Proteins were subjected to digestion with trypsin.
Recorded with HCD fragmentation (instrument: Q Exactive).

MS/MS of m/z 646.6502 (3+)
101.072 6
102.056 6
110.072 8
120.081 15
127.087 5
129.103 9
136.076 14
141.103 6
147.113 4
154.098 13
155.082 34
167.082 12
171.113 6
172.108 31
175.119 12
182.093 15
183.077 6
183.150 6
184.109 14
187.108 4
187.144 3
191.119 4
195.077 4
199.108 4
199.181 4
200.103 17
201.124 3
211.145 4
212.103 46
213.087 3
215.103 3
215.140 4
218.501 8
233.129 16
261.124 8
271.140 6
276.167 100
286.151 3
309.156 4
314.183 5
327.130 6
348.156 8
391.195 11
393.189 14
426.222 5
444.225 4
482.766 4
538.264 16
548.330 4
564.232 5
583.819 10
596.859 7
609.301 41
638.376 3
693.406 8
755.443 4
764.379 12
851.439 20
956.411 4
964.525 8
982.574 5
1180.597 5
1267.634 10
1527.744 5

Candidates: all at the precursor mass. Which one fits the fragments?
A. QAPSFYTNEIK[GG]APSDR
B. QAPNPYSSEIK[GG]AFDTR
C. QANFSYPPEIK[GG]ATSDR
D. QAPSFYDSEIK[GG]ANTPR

Option: B; peptide: QAPNPYSSEIK[GG]AFDTR. Number of matched b and y ions: 2 for A, 14 for B, 2 for C and 2 for D.

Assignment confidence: very high
Interpreted peaks: a1 = 101.07 | Imm-E = 102.06 | Imm-F = 120.08 | Imm-Y = 136.08 | a2 = 172.11 | y1 = 175.12 | b2-H2O = 182.09 | b2-NH3 = 183.08 | int. PN-CO = 184.11 | b2 = 200.10 | int. PN = 212.10 | y4-NH3 2+ = 261.12 | y2 = 276.17 | int. PNP = 309.16 | int. K[GG]A = 314.18 | int. PYS = 348.16 | y3 = 391.20 | b4-H2O = 393.19 | y6 2+ = 426.22 | y7 2+ = 482.77 | y4 = 538.26 | int. PYSSE = 564.23 | y5 = 609.30 | y12 2+ = 764.38 | y6 = 851.44 | b9-H2O = 956.41 | y7 = 964.53 | y9 = 1180.60 | y10 = 1267.63 | y12 = 1527.74